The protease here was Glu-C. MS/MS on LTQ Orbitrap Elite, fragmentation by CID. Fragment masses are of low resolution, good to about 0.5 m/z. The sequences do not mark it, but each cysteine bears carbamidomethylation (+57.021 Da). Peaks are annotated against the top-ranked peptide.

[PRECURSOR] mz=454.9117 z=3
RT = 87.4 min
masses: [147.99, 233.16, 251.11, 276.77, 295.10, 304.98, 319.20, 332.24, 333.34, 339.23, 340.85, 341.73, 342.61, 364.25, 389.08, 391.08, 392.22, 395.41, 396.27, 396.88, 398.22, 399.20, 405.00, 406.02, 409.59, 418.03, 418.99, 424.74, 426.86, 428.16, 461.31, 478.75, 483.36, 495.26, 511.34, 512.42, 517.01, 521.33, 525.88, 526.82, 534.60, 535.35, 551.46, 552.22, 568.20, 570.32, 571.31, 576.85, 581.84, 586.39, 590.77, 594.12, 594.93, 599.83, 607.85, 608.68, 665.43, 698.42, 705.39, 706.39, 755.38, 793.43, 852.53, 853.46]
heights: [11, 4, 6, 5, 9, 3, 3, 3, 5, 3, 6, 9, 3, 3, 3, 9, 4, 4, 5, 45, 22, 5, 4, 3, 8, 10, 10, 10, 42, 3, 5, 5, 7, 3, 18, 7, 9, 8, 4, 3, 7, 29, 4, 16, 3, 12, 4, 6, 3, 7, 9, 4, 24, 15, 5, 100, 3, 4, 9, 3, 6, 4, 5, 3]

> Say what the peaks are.
- y1, 147.99
- y2, 295.10
- y4, 570.32
- y5, 698.42
- y6, 755.38
- y7, 852.53
- y7^2, 426.86
- b3, 398.22
- b4, 511.34
- b6, 665.43
- b6^2, 333.34
- b7, 793.43
- b7^2, 396.88
- b8^2, 461.31
- a2, 233.16
- y9^2 or y4-H2O, 552.22
- y10^2 or b10^2, 608.68
- b3 isotope, 399.20
- b4 isotope, 512.42
- y4 isotope, 571.31
- y7 isotope, 853.46

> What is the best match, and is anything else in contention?
FLHLPGQKFFE
ID confidence: 0.99
Also possible: none

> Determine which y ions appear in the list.
y1, y2, y4, y5, y6 and y7.

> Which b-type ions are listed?
b3, b4, b6, b7 and b8.

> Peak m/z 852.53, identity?
At m/z 852.53 the ion is y7, which denotes the last 7 residues (PGQKFFE), charge 1+.